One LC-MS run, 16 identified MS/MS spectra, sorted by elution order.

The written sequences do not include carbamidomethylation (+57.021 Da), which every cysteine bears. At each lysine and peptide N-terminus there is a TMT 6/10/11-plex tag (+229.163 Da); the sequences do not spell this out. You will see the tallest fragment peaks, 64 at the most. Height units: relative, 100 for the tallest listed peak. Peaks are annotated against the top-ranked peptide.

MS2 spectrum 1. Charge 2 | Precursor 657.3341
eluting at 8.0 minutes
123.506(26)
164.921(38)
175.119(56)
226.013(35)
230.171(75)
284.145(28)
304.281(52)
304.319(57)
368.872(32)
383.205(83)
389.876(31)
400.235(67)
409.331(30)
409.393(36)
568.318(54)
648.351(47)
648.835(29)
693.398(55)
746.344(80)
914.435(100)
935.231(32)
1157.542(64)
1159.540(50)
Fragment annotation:
m/z 175.12: y1 +R
m/z 400.24: y3 +PQ
m/z 568.32: y5 +PA
m/z 746.34: b4
m/z 914.44: b6 +PA
m/z 383.21: y3-17
m/z 230.17: whole tag
Top hit: QCNNPAPQR, 90%
Precursor error: +2.1 ppm | Backbone bonds with an ion: 3 of 8

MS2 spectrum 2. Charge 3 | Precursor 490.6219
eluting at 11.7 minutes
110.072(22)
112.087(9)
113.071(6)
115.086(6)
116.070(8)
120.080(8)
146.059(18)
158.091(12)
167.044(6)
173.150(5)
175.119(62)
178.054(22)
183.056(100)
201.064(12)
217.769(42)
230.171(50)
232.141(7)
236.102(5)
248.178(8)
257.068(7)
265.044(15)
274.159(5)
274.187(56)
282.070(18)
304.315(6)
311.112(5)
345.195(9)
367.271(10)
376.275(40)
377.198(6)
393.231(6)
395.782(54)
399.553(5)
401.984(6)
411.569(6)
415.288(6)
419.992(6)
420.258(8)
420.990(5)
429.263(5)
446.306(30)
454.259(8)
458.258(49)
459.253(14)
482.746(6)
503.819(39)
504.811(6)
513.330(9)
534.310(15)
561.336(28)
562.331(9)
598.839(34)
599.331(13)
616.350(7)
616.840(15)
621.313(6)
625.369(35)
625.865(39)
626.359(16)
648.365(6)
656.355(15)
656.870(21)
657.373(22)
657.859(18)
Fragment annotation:
m/z 175.12: y1 +R
m/z 274.19: y2 +V
m/z 345.20: b1 +D
m/z 420.26: b3^2 +KH
m/z 534.31: b5^2 +VE
m/z 598.84: b6^2 +E
m/z 648.37: b7^2 +V
m/z 158.09: y1-17
m/z 110.07: Imm-H
m/z 112.09: Imm-R-17
m/z 230.17: whole tag
Top hit: DKHVEEVR, 95%
Precursor error: +2.4 ppm | Backbone bonds with an ion: 5 of 7

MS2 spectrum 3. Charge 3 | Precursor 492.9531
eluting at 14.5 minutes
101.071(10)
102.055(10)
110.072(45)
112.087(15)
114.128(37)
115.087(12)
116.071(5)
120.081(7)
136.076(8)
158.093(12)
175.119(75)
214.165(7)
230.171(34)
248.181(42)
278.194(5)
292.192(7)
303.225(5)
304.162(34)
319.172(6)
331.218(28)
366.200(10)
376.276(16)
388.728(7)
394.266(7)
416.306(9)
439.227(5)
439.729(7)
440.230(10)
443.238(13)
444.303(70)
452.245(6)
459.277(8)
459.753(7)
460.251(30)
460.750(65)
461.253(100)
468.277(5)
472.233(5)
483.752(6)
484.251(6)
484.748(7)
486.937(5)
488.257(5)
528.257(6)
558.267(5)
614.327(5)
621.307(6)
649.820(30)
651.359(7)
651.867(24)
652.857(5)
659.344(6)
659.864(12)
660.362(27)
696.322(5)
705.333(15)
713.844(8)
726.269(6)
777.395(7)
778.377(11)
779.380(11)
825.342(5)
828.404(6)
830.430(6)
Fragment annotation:
m/z 175.12: y1 +R
m/z 388.73: y4^2 +EKD
m/z 459.28: b2 +QT
m/z 651.87: b7^2
m/z 158.09: y1-17
m/z 101.07: Imm-Q
m/z 102.06: Imm-E
m/z 112.09: Imm-R-17
m/z 230.17: whole tag
Top hit: QTIEEKDR, 90%
Precursor error: +1.7 ppm | Backbone bonds with an ion: 3 of 7

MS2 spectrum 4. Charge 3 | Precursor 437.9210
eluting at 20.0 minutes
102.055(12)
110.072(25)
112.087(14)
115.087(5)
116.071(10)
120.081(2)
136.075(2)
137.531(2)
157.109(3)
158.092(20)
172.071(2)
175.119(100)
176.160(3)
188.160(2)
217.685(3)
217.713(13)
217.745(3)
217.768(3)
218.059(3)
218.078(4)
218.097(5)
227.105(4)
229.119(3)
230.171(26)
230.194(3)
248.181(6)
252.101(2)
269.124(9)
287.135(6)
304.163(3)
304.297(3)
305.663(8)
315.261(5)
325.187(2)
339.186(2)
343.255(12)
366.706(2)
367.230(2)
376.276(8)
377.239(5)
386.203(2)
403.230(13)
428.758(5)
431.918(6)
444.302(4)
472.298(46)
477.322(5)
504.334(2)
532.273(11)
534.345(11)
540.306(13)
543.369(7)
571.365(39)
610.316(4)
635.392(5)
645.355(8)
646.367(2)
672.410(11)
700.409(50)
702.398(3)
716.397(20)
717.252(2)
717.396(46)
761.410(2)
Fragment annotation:
m/z 376.28: y1 +K
m/z 477.32: y2 +T
m/z 534.35: y3 +G
m/z 635.39: y4 +T
m/z 377.24: b1 +F
m/z 540.31: b2 +Y
m/z 339.19: b3^2 +H
m/z 431.92: p-18^3
m/z 110.07: Imm-H
m/z 120.08: Imm-F
m/z 136.08: Imm-Y
m/z 230.17: whole tag
Top hit: FYHTGTK, 90%
Precursor error: +1.8 ppm | Backbone bonds with an ion: 6 of 6

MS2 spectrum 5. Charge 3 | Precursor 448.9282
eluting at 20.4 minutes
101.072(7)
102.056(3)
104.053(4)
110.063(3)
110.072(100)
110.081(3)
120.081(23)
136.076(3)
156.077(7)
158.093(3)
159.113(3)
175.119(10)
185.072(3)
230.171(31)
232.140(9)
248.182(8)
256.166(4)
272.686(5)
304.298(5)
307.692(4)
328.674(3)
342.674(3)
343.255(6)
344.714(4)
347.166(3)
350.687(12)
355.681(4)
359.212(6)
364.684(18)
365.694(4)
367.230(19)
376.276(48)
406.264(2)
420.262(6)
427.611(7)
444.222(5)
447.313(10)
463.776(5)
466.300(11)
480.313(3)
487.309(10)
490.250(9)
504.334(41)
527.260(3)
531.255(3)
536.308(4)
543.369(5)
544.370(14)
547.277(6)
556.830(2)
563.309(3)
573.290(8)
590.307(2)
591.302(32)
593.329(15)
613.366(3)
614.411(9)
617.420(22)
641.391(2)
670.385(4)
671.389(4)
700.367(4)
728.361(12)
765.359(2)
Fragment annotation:
m/z 376.28: y1 +K
m/z 504.33: y2 +Q
m/z 617.42: y3 +L
m/z 359.21: b1 +E
m/z 490.25: b2 +M
m/z 591.30: b3 +T
m/z 728.36: b4 +H
m/z 364.68: b4^2
m/z 487.31: y2-17
m/z 573.29: b3-18
m/z 355.68: b4-18^2
m/z 563.31: a3
m/z 700.37: a4
m/z 101.07: Imm-Q
m/z 102.06: Imm-E
m/z 104.05: Imm-M
m/z 110.07: Imm-H
m/z 230.17: whole tag
Top hit: EMTHLQK, 99%
Precursor error: -0.7 ppm | Backbone bonds with an ion: 6 of 6

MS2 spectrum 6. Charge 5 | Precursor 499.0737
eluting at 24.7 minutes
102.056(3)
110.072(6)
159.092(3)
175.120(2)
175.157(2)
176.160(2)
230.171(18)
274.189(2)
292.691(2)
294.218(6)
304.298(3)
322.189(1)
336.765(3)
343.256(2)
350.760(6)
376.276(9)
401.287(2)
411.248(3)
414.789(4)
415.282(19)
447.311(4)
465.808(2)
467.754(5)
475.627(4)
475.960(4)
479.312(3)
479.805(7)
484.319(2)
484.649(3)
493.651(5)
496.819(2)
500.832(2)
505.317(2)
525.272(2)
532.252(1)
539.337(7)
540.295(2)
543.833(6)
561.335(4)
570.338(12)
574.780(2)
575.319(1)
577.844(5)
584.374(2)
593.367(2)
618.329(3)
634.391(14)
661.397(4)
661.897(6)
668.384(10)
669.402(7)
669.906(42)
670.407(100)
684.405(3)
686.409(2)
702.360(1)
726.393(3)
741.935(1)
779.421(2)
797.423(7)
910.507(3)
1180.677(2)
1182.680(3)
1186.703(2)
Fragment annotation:
m/z 175.12: y1 +R
m/z 274.19: y2 +V
m/z 411.25: y3 +H
m/z 540.30: y4 +E
m/z 574.78: y9^2
m/z 414.79: b4^2
m/z 479.31: b5^2 +E
m/z 543.83: b6^2 +E
m/z 593.37: b7^2 +V
m/z 575.32: b12^3
m/z 618.33: b13^3 +E
m/z 102.06: Imm-E
m/z 110.07: Imm-H
m/z 230.17: whole tag
Top hit: GALKEEVASHDQEVEHVR, 90%
Precursor error: +3.6 ppm | Backbone bonds with an ion: 11 of 17

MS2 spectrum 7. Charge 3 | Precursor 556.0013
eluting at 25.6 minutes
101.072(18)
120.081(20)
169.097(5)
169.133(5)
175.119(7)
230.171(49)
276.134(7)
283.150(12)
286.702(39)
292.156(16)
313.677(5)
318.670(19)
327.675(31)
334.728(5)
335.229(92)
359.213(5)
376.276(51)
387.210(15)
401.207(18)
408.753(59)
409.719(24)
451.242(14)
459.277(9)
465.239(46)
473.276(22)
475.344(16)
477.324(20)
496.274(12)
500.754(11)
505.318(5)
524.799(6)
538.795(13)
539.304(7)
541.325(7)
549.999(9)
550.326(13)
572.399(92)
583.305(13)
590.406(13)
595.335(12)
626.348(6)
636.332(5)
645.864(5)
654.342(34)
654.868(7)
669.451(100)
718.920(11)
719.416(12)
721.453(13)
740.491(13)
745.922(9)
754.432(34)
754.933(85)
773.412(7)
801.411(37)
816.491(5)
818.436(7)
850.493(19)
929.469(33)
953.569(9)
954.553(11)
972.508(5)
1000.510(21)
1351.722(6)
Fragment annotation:
m/z 376.28: y1 +K
m/z 477.32: y2 +T
m/z 590.41: y3 +L
m/z 721.45: y4 +M
m/z 850.49: y5 +E
m/z 816.49: b3 +NKD
m/z 408.75: b3^2
m/z 473.28: b4^2 +E
m/z 538.80: b5^2 +M
m/z 595.34: b6^2 +L
m/z 645.86: b7^2 +T
m/z 572.40: y3-18
m/z 286.70: y3-18^2
m/z 550.00: p-18^3
m/z 550.33: p-17^3
m/z 230.17: whole tag
Top hit: NKDEMLTK, 99%
Precursor error: +4.9 ppm | Backbone bonds with an ion: 5 of 7
Probably mixed in: EHSAFQAPPVK (3+, m/z 556.99): y2 475.34, b2 496.27, b3 583.31, b4 654.34, y4 669.45, y5 740.49, b5 801.41, b6 929.47, b7 1000.51

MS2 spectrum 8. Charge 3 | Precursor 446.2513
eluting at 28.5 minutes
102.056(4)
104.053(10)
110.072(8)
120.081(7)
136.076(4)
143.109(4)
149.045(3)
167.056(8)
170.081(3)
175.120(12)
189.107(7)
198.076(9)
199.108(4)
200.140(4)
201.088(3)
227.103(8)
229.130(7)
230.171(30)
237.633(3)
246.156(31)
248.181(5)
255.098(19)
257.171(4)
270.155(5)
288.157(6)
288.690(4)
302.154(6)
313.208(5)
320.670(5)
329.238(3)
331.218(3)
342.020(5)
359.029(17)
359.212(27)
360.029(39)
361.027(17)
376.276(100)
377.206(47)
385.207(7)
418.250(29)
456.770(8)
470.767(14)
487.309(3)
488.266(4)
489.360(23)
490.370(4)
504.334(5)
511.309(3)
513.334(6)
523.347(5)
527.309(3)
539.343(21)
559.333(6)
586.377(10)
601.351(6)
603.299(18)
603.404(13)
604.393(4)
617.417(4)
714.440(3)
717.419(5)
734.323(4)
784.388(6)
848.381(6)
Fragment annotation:
m/z 376.28: y1 +K
m/z 489.36: y2 +I
m/z 603.40: y3 +N
m/z 377.21: b1 +M(+15.99)
m/z 603.30: b3 +PE
m/z 848.38: b5 +MN
m/z 586.38: y3-17
m/z 717.42: y4-17
m/z 359.21: y4-17^2
m/z 784.39: b5-64
m/z 102.06: Imm-E
m/z 104.05: Imm-M
m/z 230.17: whole tag
Top hit: M(+15.99)PEMNIK, 99%
Precursor error: +1.8 ppm | Backbone bonds with an ion: 5 of 6

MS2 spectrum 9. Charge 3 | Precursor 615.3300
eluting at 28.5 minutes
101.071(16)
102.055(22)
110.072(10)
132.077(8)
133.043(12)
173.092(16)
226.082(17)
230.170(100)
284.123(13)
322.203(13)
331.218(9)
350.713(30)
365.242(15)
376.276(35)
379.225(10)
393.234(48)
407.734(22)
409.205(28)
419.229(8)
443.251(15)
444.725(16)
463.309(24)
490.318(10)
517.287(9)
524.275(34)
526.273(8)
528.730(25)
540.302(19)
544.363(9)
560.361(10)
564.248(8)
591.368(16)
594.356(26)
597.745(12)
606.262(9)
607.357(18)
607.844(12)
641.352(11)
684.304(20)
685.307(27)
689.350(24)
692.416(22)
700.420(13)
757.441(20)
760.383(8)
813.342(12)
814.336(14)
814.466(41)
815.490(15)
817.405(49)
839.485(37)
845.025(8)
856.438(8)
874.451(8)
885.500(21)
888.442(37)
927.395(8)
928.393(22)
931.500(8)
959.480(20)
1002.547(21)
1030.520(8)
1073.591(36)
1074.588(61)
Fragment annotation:
m/z 689.35: y6
m/z 760.38: y7 +A
m/z 888.44: y8 +Q
m/z 444.73: y8^2
m/z 959.48: y9 +A
m/z 1030.52: y10 +A
m/z 102.06: Imm-E
Top hit: VQDLEAAQALAQSDR, 90%
Precursor error: +2.3 ppm | Backbone bonds with an ion: 5 of 14

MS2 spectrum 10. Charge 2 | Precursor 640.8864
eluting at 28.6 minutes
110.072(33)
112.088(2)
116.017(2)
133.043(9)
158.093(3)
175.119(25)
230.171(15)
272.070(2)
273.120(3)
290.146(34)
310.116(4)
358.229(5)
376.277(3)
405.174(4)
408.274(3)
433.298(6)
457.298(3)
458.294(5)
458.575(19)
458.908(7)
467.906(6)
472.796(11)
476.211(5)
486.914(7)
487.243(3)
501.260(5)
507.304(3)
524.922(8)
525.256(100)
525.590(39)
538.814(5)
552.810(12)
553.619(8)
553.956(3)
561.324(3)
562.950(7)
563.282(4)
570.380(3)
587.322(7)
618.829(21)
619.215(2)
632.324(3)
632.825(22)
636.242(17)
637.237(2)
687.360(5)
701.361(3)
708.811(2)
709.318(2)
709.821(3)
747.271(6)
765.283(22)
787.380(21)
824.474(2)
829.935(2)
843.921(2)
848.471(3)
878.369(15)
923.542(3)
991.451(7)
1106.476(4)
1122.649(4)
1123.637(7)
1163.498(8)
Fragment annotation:
m/z 376.28: y1 +K
m/z 433.30: y2 +G
m/z 824.47: y5 +LYD
m/z 923.54: y6 +V
m/z 358.23: b1 +Q
m/z 457.30: b2 +V
m/z 570.38: b3 +L
m/z 848.47: b5 +YD
m/z 230.17: whole tag
Top hit: QVLYDGK, 90%
Precursor error: +3.2 ppm | Backbone bonds with an ion: 5 of 6

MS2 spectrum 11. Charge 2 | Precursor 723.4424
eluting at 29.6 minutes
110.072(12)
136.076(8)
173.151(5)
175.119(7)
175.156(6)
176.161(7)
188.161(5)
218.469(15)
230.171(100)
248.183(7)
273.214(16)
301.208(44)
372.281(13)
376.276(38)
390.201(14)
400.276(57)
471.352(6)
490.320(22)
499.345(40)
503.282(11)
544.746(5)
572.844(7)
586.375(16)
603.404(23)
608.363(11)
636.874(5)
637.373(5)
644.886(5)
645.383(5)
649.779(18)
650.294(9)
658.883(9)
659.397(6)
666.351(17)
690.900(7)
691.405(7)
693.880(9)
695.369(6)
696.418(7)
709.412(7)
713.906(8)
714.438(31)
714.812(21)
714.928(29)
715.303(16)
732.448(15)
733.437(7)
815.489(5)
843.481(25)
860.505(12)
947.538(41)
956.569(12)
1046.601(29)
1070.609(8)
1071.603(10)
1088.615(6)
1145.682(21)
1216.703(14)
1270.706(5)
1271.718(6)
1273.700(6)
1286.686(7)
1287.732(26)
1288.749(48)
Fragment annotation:
m/z 376.28: y1 +K
m/z 490.32: y2 +N
m/z 603.40: y3 +L
m/z 732.45: y4 +E
m/z 860.51: y5 +Q
m/z 947.54: y6 +S
m/z 1046.60: y7 +V
m/z 1145.68: y8 +V
m/z 301.21: b1 +A
m/z 400.28: b2 +V
m/z 499.35: b3 +V
m/z 586.38: b4 +S
m/z 714.44: b5 +Q
m/z 843.48: b6 +E
m/z 956.57: b7 +L
m/z 1070.61: b8 +N
m/z 273.21: a1
m/z 372.28: a2
m/z 471.35: a3
m/z 815.49: a6
m/z 714.93: p-17^2
m/z 230.17: whole tag
m/z 1071.60: b8 iso1
Top hit: AVVSQELNK, 99%
Precursor error: +3.3 ppm | Backbone bonds with an ion: 8 of 8

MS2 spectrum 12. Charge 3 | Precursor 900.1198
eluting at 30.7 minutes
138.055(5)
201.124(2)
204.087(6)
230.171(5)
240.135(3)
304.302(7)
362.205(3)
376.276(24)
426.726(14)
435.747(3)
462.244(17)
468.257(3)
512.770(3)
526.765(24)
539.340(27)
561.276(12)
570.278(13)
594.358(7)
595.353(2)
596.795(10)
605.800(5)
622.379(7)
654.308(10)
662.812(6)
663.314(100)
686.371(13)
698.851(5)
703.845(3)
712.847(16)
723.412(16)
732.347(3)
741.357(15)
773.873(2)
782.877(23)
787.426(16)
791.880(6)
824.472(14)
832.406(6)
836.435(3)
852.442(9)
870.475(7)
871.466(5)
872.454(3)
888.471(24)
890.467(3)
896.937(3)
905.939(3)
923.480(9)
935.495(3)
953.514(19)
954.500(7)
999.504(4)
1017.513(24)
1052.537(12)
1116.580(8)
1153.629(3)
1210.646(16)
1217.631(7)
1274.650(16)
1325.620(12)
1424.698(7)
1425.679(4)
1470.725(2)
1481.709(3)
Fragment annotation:
m/z 376.28: y1 +K
m/z 539.34: y2 +Y
m/z 686.37: y3 +M(+15.99)
m/z 787.43: y4 +T
m/z 888.47: y5 +T
m/z 1017.51: y6 +E
m/z 1116.58: y7 +V
m/z 1217.63: y8 +T
m/z 1274.65: y9 +G
m/z 594.36: b4
m/z 362.21: b5^2 +E
m/z 852.44: b6 +E
m/z 426.73: b6^2
m/z 923.48: b7 +A
m/z 462.24: b7^2
m/z 526.77: b8^2 +E
m/z 570.28: b9^2 +S
m/z 605.80: b10^2 +A
m/z 1325.62: b11 +D
m/z 663.31: b11^2
m/z 1424.70: b12 +V
m/z 712.85: b12^2
m/z 1481.71: b13 +G
m/z 741.36: b13^2
m/z 791.88: b14^2 +T
m/z 905.94: b16^2 +VE
m/z 622.38: y3-64
m/z 824.47: y5-64
m/z 953.51: y6-64
m/z 999.50: y6-18
m/z 1153.63: y8-64
m/z 1210.65: y9-64
m/z 1470.73: y11-18
m/z 561.28: b9-18^2
m/z 596.80: b10-18^2
m/z 654.31: b11-18^2
m/z 703.85: b12-18^2
m/z 732.35: b13-18^2
m/z 782.88: b14-18^2
m/z 832.41: b15-18^2
m/z 896.94: b16-18^2
m/z 201.12: internal TV
m/z 230.17: whole tag
Top hit: GLGHEEAESADVGTVETTM(+15.99)YK, 99%
Precursor error: +6.2 ppm | Backbone bonds with an ion: 17 of 20

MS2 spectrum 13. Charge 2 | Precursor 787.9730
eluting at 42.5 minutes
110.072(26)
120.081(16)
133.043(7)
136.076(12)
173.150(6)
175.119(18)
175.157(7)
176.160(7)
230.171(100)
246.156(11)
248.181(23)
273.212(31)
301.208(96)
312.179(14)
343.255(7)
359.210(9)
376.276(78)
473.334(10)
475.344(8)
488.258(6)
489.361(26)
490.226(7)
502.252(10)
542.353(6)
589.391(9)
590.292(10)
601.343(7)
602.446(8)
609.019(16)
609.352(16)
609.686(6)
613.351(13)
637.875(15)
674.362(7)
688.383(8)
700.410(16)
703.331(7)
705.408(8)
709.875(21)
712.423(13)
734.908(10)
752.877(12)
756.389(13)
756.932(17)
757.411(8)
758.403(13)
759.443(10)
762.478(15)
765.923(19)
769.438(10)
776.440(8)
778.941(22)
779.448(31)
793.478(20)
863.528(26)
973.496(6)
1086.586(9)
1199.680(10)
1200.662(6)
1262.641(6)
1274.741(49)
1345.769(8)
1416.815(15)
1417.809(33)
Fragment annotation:
m/z 376.28: y1 +K
m/z 489.36: y2 +L
m/z 602.45: y3 +I
m/z 762.48: y4 +C
m/z 863.53: y5 +T
m/z 1274.74: y9
m/z 637.88: y9^2
m/z 301.21: b1 +A
m/z 613.35: b4 +PTN
m/z 712.42: b5 +V
m/z 973.50: b7 +TC
m/z 1086.59: b8 +I
m/z 1199.68: b9 +L
m/z 273.21: a1
m/z 779.45: p-17^2
m/z 488.26: internal TCIL
m/z 133.04: Imm-C(cam)
m/z 230.17: whole tag
Top hit: APTNVTCILK, 99%
Precursor error: +3.0 ppm | Backbone bonds with an ion: 7 of 9

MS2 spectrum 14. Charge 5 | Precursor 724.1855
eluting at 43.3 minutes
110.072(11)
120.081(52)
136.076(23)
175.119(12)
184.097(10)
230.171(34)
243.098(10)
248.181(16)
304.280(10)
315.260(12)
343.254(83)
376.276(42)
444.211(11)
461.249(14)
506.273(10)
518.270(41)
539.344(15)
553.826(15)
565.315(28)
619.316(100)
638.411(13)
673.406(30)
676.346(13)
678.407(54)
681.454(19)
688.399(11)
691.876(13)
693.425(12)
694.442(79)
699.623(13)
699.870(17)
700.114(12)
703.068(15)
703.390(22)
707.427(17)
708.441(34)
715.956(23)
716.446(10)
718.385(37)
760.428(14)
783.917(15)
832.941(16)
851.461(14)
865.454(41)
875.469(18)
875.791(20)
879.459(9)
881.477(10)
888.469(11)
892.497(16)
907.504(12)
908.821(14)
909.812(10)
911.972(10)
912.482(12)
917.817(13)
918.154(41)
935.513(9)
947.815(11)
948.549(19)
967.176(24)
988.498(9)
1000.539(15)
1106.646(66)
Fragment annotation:
m/z 175.12: y1 +R
m/z 461.25: y4 +SQA
m/z 518.27: y5 +G
m/z 619.32: y6 +T
m/z 718.39: y7 +V
m/z 865.45: y8 +F
m/z 565.32: b3 +YTA
m/z 678.41: b4 +L
m/z 892.50: b6 +VD
m/z 911.97: b12^2
m/z 760.43: b14^3 +VK
m/z 875.47: b17^3 +NCA
m/z 918.15: b18^3 +Q
m/z 967.18: b19^3 +F
m/z 120.08: Imm-F
m/z 136.08: Imm-Y
m/z 230.17: whole tag
Top hit: YTALVDAEEKEDVKNCAQFVTGSQAR, 90%
Precursor error: +2.8 ppm | Backbone bonds with an ion: 12 of 25

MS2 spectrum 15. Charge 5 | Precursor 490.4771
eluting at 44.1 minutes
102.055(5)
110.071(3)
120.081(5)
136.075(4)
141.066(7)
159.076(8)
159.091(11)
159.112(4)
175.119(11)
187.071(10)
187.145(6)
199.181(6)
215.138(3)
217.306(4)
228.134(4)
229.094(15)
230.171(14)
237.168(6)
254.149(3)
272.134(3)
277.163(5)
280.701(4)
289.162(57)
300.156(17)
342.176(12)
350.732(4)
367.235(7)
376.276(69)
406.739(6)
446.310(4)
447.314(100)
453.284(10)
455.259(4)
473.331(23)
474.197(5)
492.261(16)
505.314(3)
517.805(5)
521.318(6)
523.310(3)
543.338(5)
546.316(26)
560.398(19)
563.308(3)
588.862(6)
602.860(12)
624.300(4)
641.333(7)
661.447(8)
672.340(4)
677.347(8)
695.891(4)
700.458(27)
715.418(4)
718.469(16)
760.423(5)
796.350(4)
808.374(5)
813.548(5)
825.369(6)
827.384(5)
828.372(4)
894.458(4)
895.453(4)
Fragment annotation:
m/z 376.28: y1 +K
m/z 473.33: y2 +P
m/z 237.17: y2^2
m/z 453.28: b4^2
m/z 517.81: b5^2 +E
m/z 546.32: b6^2 +G
m/z 602.86: b7^2 +L
m/z 695.89: b8^2 +W
m/z 760.42: b9^2 +E
m/z 300.16: internal EGL
m/z 102.06: Imm-E
m/z 120.08: Imm-F
m/z 159.09: Imm-W
m/z 230.17: whole tag
Top hit: KGFNEGLWEIDNNPK, 99%
Precursor error: +3.0 ppm | Backbone bonds with an ion: 8 of 14

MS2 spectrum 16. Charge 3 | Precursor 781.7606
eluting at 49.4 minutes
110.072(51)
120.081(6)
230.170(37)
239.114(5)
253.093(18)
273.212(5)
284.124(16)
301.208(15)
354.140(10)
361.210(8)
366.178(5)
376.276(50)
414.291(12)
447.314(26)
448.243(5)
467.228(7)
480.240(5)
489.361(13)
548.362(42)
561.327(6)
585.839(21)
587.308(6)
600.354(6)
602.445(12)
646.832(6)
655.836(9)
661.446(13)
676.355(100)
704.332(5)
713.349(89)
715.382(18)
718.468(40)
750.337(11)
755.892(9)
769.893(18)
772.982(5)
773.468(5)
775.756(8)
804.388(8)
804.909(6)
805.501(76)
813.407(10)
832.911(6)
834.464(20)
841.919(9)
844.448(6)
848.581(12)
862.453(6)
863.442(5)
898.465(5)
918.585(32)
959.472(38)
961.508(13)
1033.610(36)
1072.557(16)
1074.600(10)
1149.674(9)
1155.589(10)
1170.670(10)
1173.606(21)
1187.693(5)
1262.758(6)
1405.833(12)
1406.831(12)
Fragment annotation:
m/z 376.28: y1 +K
m/z 447.31: y2 +A
m/z 548.36: y3 +T
m/z 661.45: y4 +L
m/z 718.47: y5 +G
m/z 805.50: y6 +S
m/z 918.59: y7 +I
m/z 1033.61: y8 +D
m/z 1170.67: y9 +H
m/z 585.84: y9^2
m/z 834.46: y14^2
m/z 361.21: b1 +M
m/z 448.24: b2 +S
m/z 561.33: b3 +L
m/z 676.36: b4 +D
m/z 844.45: b6 +PA
m/z 959.47: b7 +D
m/z 1072.56: b8 +L
m/z 1173.61: b9 +T
m/z 655.84: b10^2 +H
m/z 713.35: b11^2 +D
m/z 769.89: b12^2 +I
m/z 813.41: b13^2 +S
m/z 841.92: b14^2 +G
m/z 898.47: b15^2 +L
m/z 1155.59: b9-18
m/z 646.83: b10-18^2
m/z 832.91: b14-18^2
m/z 775.76: p-18^3
m/z 239.11: internal TH
m/z 253.09: internal HD
m/z 284.12: internal DPA
m/z 354.14: internal THD
m/z 366.18: internal HDI
m/z 467.23: internal DLTH
m/z 110.07: Imm-H
m/z 230.17: whole tag
Top hit: MSLDPADLTHDISGLTAK, 99%
Precursor error: +1.8 ppm | Backbone bonds with an ion: 16 of 17

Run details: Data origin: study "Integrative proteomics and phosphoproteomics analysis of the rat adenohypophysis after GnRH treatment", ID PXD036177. The sample analysed here came from Rattus norvegicus. The study asks how gonadotropin-releasing hormone (GnRH) stimulation changes protein abundance and protein phosphorylation in the rat adenohypophysis, in relation to FSH synthesis and secretion. Male rats received a GnRH analog (gonadorelin) or served as negative controls, three pooled replicates per group. Samples were TMT-labelled, combined, fractionated by high-pH HPLC and analysed for the proteome and an IMAC-enriched phosphoproteome. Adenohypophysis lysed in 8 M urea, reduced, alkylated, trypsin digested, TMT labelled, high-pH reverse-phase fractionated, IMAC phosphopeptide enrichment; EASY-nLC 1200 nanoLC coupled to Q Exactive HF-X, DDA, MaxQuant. Sample details: material: adenohypophysis; multiplexed conditions: negative control and GnRH (gonadorelin) treated. Enzyme used for proteolysis: trypsin. Peptides were fragmented with HCD.